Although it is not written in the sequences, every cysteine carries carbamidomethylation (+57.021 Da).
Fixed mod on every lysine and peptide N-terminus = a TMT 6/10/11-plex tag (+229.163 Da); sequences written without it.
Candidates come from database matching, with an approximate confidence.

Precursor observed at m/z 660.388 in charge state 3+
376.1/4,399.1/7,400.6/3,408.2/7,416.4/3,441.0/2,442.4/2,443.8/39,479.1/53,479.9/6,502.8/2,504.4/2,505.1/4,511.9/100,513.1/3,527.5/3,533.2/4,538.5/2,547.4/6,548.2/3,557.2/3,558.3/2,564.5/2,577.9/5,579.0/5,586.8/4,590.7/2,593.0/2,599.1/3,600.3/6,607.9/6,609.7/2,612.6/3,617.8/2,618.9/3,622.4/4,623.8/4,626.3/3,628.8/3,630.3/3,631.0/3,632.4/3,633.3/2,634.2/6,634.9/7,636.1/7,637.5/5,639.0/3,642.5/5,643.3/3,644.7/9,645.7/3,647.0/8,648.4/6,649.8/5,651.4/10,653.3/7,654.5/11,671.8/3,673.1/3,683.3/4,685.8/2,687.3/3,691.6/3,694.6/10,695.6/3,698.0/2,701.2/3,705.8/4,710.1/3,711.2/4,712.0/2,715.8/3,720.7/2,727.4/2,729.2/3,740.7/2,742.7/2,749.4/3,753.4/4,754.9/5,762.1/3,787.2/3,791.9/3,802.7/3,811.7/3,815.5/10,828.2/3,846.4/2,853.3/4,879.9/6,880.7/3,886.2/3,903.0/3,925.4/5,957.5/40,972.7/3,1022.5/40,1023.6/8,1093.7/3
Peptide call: QGALSEAAPPGTVIALVR
Posterior probability: 90%
Modified residues: only the fixed ones | Calculated monoisotopic mass: 1978.1414 Da | Order taken from the database: Q1-E6, P9-R18
What each peak is: 1022.5 y(10)+ | 511.9 y(10)++ | 1093.7 y(11)+ | 815.5 b(6)+ | 443.8 b(7)++ | 957.5 b(8)+ | 654.5 parent-H2O+++ | 1023.6 y(10)+ isotope

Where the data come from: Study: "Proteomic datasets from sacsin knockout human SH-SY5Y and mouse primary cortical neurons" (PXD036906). The sample was prepared from Mus musculus. The sample was digested using trypsin. The data were collected using CID fragmentation. Fragment masses are of low resolution, good to about 0.5 m/z.